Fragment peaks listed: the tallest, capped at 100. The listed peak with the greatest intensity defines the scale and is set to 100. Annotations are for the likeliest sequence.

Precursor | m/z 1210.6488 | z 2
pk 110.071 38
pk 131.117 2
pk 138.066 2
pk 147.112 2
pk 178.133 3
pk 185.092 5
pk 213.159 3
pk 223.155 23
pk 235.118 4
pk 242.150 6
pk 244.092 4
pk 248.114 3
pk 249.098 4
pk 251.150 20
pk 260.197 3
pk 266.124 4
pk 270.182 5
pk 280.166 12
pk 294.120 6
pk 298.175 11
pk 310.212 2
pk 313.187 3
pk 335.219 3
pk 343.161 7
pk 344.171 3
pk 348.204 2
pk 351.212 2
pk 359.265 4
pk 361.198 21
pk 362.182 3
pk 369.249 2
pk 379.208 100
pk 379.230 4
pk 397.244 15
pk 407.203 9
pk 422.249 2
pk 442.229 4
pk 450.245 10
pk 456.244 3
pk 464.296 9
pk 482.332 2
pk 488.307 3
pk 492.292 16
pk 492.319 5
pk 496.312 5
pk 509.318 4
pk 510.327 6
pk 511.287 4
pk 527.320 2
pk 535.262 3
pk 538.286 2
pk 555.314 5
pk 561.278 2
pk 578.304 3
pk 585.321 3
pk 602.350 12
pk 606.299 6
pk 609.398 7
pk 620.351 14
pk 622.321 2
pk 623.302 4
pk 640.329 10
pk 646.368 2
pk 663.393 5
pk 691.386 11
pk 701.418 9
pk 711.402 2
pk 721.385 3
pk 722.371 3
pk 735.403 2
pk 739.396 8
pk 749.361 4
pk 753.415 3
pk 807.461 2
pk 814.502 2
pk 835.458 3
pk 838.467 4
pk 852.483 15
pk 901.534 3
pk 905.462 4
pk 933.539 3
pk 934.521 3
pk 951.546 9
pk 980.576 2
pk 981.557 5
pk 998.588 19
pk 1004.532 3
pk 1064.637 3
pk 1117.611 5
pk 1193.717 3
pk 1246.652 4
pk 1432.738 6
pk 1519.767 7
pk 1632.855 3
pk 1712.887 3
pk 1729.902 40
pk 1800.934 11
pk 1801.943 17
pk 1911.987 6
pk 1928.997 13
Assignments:
mz,ion
749.361,y6
905.462,y7
1004.532,y8
1117.611,y9
1246.652,y10
1432.738,y11
1519.767,y12
1632.855,y13
1729.902,y14
1800.934,y15
1928.997,y16
242.150,b2
379.208,b3
492.292,b4
620.351,b5
691.386,b6
1712.887,y14-NH3
1911.987,y16-NH3
361.198,b3-H2O
362.182,b3-NH3
351.212,a3
464.296,a4
663.393,a6
213.159,LV internal
223.155,HI-CO internal
235.118,PH internal
251.150,HI internal
266.124,QH internal
280.166,PLS-H2O internal
298.175,PLS internal
313.187,IQA internal
348.204,PHI internal
450.245,HIQA internal
110.071,imm. H
1801.943,y15 iso1
Top hit: LQHIQAPLSWELVRPHIYGY
Reliability: secure, 99%
PTMs: none
Chemical formula: C115H170N30O28
Matched intensity: 60%
Bond coverage: 13 of 19
Protein match: Thiol S-methyltransferase TMT1A (TMT1A, Q9H8H3)
Location: 222-241
Measured neutral mass: 2419.283 Da

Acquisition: The sample is from Homo sapiens. Recorded for this sample: clinical group: histologically normal; time: adult; material: liver; extract: basic reversed-phase peptide fractionation; method: basic reversed-phase fractionation, LTQ Orbitrap Elite; fraction: 08. Ions fragmented via HCD.